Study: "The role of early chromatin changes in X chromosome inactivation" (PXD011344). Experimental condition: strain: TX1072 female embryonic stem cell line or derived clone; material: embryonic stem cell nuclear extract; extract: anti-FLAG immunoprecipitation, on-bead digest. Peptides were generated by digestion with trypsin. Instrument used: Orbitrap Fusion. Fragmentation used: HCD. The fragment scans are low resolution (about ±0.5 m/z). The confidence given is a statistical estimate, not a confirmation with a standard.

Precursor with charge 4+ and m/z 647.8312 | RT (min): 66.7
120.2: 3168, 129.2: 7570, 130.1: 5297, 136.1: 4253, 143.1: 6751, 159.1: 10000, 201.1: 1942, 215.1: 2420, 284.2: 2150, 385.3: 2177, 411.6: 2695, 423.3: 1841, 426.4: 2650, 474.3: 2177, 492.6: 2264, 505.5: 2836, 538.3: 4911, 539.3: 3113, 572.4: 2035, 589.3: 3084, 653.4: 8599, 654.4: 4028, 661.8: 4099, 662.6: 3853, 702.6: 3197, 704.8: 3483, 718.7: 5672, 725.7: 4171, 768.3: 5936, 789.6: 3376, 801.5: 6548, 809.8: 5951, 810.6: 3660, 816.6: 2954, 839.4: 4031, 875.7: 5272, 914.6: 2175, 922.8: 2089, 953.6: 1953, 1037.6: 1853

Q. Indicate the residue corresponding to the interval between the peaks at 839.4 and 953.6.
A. The observed gap, 114.2, agrees with the residue mass of asparagine (N), 114.0.

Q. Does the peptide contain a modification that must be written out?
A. Yes, this peptide has oxidation on M20.

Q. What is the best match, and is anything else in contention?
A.
1. GILTLKYPIEHGIVTNWDDM[Oxidation]EK | very high, 99%

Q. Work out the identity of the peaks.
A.
m/z 129.2: y(1)-H2O
m/z 136.1: imm(Y)
m/z 143.1: a(2)
m/z 159.1: imm(W)
m/z 284.2: b(3)
m/z 385.3: b(4)
m/z 423.3: y(3)
m/z 538.3: y(4)
m/z 653.4: y(5)
m/z 654.4: y(5)+i
m/z 661.8: b(12)(2+)
m/z 718.7: b(13)(2+)
m/z 768.3: b(14)(2+)
m/z 789.6: b(7)
m/z 839.4: y(6)
m/z 875.7: b(16)(2+)
m/z 953.6: y(7)

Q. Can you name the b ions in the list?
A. b3, b4, b7, b12, b13, b14 and b16.